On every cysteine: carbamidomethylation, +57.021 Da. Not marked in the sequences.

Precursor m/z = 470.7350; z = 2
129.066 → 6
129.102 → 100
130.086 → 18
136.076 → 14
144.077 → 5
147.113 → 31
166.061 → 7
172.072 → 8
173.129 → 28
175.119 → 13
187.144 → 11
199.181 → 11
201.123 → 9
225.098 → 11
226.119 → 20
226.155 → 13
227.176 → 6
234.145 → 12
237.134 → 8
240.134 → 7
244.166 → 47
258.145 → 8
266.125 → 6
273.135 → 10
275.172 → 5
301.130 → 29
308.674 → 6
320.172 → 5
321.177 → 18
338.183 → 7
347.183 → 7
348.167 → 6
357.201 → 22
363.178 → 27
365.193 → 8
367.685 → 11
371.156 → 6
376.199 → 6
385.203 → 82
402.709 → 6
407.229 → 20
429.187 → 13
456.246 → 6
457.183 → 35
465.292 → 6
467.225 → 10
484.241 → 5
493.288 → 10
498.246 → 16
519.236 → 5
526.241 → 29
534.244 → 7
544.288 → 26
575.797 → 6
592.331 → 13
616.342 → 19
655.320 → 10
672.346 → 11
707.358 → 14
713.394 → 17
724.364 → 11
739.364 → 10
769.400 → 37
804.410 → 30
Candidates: {"(+43.01)-GAPQHYPK": 0.99}
Mods: carbamylation on the N-terminus
Molecular formula: C42H61N13O12
Calculated monoisotopic mass: 939.4563 Da
Mass error: -0.9 ppm
Bond coverage: 6 of 7
Protein match: Eukaryotic translation initiation factor 4 gamma 2 (EIF4G2, P78344)
Protein positions: 24-31
Taxon: Homo sapiens
Measured neutral mass: 939.455 Da
Assignments: y1 +K 147.113, y2 +P 244.166, y3 +Y 407.229, y4 +H 544.288, y5 +Q 672.346, y6 +P 769.400, y6 2+ 385.203, b2 +(+43.01)-GA 172.072, b5 +PQH 534.244, y1-H2O 129.102, y1-NH3 130.086, y2-H2O 226.155, y5-NH3 655.320, a2 144.077, int PQH 363.178, int QHY 429.187, int PQHY 526.241, Y immonium 136.076

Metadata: The sample was prepared from Homo sapiens. Recorded for this sample: clinical group: histologically normal; time: fetal; material: ovary; extract: basic reversed-phase peptide fractionation; method: basic reversed-phase fractionation, LTQ Orbitrap Elite; fraction: 08. The proteins had been digested by trypsin. Fragmentation was carried out by HCD.